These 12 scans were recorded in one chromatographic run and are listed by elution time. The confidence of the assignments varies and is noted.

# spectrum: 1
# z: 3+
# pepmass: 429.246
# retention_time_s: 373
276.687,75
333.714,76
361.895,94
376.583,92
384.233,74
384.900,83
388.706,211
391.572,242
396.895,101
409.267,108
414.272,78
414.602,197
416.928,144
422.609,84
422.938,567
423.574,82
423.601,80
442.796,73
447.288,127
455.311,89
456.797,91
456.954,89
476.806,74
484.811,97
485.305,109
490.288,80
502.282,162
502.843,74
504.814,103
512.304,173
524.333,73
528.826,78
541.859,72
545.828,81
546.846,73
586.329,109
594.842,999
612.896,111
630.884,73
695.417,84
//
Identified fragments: y10²⁺ = 502.282, y12²⁺ = 594.842, y12³⁺ = 396.895, b5²⁺ = 276.687, b8²⁺ = 384.233, y12-NH3²⁺ = 586.329, b11-H2O²⁺ = 524.333, prec-NH3³⁺ = 423.574, internal GKLR = 455.311
Assignment: PGKLRSGAKLGSD [fairly confident, 90%]
Elemental formula: C54H96N18O18 | Order taken from the database: G2-K3, L4-R5, S6-A8, K9-D13

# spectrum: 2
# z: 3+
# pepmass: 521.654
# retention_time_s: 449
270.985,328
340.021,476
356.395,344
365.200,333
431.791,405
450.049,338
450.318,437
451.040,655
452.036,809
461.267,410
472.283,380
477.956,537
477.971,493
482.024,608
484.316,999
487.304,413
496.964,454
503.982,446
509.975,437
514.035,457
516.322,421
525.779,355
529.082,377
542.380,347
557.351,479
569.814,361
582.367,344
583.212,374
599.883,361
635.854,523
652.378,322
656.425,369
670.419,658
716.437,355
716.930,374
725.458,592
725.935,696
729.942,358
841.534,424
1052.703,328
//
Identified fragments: y11²⁺ = 599.883, y12²⁺ = 656.425, b3 = 365.200, b8²⁺ = 461.267, b12²⁺ = 652.378, b13²⁺ = 716.437
Assignment: NHLDGKKKTIPAKL [fairly confident, 90%]
Elemental formula: C70H123N21O19 | Order taken from the database: N1-H2, D4-K8, T9-A12

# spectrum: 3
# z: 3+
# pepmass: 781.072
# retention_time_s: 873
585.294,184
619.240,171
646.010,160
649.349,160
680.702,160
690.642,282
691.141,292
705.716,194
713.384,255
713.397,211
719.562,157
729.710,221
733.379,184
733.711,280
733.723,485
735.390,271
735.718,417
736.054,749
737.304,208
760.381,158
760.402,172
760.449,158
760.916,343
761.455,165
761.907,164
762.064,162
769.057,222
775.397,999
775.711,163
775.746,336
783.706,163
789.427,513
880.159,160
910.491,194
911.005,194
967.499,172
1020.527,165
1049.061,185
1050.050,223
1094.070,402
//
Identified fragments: y12²⁺ = 760.916, y13²⁺ = 789.427, y15²⁺ = 910.491, y16²⁺ = 967.499, y17²⁺ = 1049.061, y18³⁺ = 733.379, b5-NH3 = 619.240, prec-NH3³⁺ = 775.397, y18³⁺ 13C = 733.711
Assignment: (ac)-TTYNNKGPKPERGRFLHFH [fairly confident, 90%]
Elemental formula: C106H157N33O28 | Order taken from the database: N5-K6, P8-H19

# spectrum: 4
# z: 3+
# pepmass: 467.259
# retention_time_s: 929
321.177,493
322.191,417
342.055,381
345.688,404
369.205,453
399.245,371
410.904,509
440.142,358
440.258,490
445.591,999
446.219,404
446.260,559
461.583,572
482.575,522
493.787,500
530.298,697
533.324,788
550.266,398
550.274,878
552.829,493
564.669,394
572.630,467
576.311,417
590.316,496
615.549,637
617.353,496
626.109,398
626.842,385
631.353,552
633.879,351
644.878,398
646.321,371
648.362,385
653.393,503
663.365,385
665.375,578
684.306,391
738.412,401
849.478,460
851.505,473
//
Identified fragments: y2 = 322.191, y5 = 550.274, y6 = 663.365, b7²⁺ = 369.205, y6-NH3 = 646.321, prec-NH3³⁺ = 461.583
Assignment: GHRTVSVLNGGFR [fairly confident, 90%]
Elemental formula: C60H98N22O17 | Order taken from the database: G1-V7, N9-G11, F12-R13

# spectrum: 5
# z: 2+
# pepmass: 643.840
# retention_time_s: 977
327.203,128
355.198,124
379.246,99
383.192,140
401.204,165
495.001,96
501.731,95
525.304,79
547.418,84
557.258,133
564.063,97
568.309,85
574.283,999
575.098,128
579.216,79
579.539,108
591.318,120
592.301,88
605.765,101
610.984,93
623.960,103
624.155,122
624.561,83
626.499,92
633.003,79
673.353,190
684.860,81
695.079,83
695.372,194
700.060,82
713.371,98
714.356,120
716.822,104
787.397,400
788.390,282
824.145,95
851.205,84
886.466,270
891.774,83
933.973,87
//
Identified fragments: y5 = 574.283, y6 = 673.353, y7 = 787.397, y8 = 886.466, b4 = 401.204, b11²⁺ = 591.318, y5-NH3 = 557.258, b4-H2O = 383.192, b7-H2O = 695.372, internal IVN = 327.203, internal PEK = 355.198
Assignment: EGTIVNVPEKNS [fairly confident, 90%]
Elemental formula: C54H91N15O21 | Order taken from the database: E1-I4, P8-N11

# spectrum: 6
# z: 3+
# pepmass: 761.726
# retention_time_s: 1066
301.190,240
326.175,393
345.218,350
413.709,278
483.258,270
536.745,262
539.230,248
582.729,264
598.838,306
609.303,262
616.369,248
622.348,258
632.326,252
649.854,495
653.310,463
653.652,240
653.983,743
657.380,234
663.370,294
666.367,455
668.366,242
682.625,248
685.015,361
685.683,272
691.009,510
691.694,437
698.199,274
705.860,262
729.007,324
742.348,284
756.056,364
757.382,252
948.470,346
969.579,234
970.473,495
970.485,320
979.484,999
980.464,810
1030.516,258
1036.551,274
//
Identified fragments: y3 = 345.218, y11²⁺ = 609.303, y18²⁺ = 979.484, y18³⁺ = 653.310, y19³⁺ = 691.009, b12²⁺ = 663.370, y8-H2O²⁺ = 413.709, y10-NH3²⁺ = 536.745, y18-H2O²⁺ = 970.473, prec-NH3³⁺ = 756.056, internal PDKAA = 483.258
Assignment: VLLPDKAAEEKMNQQGADTPK [tentative, 60%]

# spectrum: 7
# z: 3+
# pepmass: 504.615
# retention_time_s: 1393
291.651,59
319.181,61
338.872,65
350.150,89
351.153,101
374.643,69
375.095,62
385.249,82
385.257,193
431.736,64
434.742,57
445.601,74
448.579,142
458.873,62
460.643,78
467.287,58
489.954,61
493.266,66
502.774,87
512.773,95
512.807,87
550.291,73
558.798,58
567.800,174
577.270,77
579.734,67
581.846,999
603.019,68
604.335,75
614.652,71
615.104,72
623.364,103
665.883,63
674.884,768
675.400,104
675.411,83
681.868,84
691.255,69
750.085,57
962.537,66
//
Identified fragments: y3 = 385.257, y5 = 623.364, y10²⁺ = 581.846, y11²⁺ = 674.884, b2 = 350.150, y11-H2O²⁺ = 665.883
Assignment: YWNVRGLTHPIR [fairly confident, 90%]
Elemental formula: C70H106N22O16 | Order taken from the database: N3-L7, T8-H9, P10-R12

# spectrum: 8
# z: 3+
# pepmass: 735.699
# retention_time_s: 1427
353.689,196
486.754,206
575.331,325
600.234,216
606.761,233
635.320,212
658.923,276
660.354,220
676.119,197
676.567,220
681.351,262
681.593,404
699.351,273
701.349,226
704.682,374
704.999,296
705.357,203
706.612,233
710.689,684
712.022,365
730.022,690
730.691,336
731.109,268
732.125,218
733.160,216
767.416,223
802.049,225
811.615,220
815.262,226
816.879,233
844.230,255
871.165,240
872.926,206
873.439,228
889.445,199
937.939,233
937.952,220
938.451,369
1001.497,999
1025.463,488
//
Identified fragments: y7 = 889.445, b10 = 1025.463, b15²⁺ = 872.926, b17²⁺ = 1001.497, y12-H2O²⁺ = 681.351, prec-NH3³⁺ = 730.022
Assignment: YTGARNYAGAYKEWLEKQG [tentative, 60%]

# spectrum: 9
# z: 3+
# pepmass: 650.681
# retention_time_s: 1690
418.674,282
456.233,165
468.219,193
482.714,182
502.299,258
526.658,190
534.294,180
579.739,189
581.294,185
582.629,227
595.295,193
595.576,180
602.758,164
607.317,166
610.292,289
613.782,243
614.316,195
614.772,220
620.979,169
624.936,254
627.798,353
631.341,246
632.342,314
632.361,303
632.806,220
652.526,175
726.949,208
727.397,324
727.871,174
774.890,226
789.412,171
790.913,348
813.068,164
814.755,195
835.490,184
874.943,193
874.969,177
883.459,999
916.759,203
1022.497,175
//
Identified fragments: y5 = 502.299, y6 = 631.341, y14²⁺ = 790.913, y16²⁺ = 883.459, y6-NH3 = 614.316, y7-NH3 = 727.397, y16-NH3²⁺ = 874.943, b11-NH3²⁺ = 595.295
Assignment: AIGQQLAHQMQLEGGKQL [tentative, 60%]

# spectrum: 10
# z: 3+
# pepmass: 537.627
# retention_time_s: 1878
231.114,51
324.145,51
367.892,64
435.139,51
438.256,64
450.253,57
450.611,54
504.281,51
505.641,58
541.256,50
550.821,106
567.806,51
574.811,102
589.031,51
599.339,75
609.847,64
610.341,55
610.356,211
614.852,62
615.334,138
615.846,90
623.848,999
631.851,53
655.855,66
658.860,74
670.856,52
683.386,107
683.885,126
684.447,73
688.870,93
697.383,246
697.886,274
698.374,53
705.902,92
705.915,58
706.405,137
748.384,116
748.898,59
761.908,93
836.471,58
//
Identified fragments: b13²⁺ = 623.848, b14²⁺ = 697.383, b12-NH3²⁺ = 550.821, b13-H2O²⁺ = 614.852, b13-NH3²⁺ = 615.334, b14-NH3²⁺ = 688.870, b14²⁺ 13C = 697.886
Assignment: VNAGGHKLGLGLEFQA [tentative, 60%]

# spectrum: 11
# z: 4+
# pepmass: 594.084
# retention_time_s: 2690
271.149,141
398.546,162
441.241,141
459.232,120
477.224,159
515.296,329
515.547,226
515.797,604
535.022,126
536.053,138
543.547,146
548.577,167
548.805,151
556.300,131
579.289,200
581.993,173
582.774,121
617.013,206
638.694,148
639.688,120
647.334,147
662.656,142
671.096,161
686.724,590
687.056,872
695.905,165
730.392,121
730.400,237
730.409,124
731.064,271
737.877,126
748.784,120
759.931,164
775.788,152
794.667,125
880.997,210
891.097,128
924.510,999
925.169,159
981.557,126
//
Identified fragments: y12²⁺ = 695.905, y13²⁺ = 759.931, y15²⁺ = 880.997, y16²⁺ = 924.510, y18³⁺ = 686.724, y18⁴⁺ = 515.296, y19³⁺ = 730.400, y18⁴⁺ 13C = 515.547, y18³⁺ 13C = 687.056
Assignment: AIMPISELQGRWATQVFKGLK [fairly confident, 90%]
Elemental formula: C109H177N29O28S | Order taken from the database: A1-I2, P4-I5, E7-L8, G10-K21

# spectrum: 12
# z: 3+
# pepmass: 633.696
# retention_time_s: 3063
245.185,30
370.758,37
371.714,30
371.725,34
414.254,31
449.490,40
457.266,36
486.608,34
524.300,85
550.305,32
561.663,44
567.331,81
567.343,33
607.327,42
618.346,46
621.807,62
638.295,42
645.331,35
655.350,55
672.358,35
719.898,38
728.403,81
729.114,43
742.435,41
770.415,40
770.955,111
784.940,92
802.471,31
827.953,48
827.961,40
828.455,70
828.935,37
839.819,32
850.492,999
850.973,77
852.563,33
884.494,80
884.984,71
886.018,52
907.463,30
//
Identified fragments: y2 = 245.185, y14²⁺ = 850.492, y14³⁺ = 567.331, b14²⁺ = 827.953, b15²⁺ = 884.494, y7-NH3 = 828.455
Assignment: AQPFRLDLLEDRSLLL [tentative, 60%]

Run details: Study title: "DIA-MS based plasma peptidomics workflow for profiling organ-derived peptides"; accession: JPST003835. The sample analysed here came from Mus musculus. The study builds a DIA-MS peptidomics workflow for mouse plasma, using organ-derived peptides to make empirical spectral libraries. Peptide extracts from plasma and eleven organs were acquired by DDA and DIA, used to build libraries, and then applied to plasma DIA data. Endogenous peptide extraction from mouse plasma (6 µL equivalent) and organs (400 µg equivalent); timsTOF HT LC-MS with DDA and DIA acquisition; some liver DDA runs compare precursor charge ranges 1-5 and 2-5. Conditions of this sample: material: liver; extract: endogenous peptide extract. The experiment did not involve protease digestion of the sample. Analysis was carried out on timsTOF HT.